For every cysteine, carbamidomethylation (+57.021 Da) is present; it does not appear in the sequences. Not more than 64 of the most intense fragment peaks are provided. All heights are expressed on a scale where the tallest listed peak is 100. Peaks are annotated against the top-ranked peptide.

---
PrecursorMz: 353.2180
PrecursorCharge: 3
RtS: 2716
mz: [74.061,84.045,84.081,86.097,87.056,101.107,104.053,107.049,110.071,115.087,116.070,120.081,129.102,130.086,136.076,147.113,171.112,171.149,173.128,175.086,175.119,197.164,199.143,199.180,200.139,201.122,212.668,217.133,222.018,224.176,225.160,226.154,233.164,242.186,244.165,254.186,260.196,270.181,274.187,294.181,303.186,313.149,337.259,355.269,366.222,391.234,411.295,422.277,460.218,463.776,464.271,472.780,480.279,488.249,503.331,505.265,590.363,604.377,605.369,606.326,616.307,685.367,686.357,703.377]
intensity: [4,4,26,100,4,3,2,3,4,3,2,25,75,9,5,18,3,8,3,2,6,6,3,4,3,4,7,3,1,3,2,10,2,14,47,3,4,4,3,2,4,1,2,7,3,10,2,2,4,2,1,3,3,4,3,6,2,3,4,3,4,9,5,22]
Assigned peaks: {"y1^2": 74.061, "Imm-K-17": 84.081, "Imm-L/I": 86.097, "Imm-N": 87.056, "Imm-K": 101.107, "Imm-F": 120.081, "y1-18": 129.102, "y1-17": 130.086, "y1": 147.113, "b2-18": 224.176, "b2-17": 225.160, "y2-18": 226.154, "b2": 242.186, "y2": 244.165, "internal-PTN": 313.149, "b3-18": 337.259, "b3": 355.269, "y3": 391.234, "internal-PTNF": 460.218, "y8-18^2": 463.776, "y8-17^2": 464.271, "y8^2": 472.780, "y4-17": 488.249, "y5": 606.326, "y6-18": 685.367, "y6": 703.377}
First choice: IKIPTNFPK (secure)
Mods: none
Molecular formula: C51H84N12O12
Monoisotopic mass: 1056.6332 Da
Mass error: -0.9 ppm
Backbone bonds with an ion: 7 of 8
Residues the ladder does not order: T5-N6

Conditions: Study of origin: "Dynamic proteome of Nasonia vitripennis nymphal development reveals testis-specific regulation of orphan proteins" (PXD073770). The specimen is from Nasonia vitripennis. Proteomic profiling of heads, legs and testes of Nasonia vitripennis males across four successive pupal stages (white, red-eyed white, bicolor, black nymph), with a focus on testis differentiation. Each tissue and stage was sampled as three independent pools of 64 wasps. Proteins were subjected to digestion with trypsin. Instrument used: Q Exactive HF.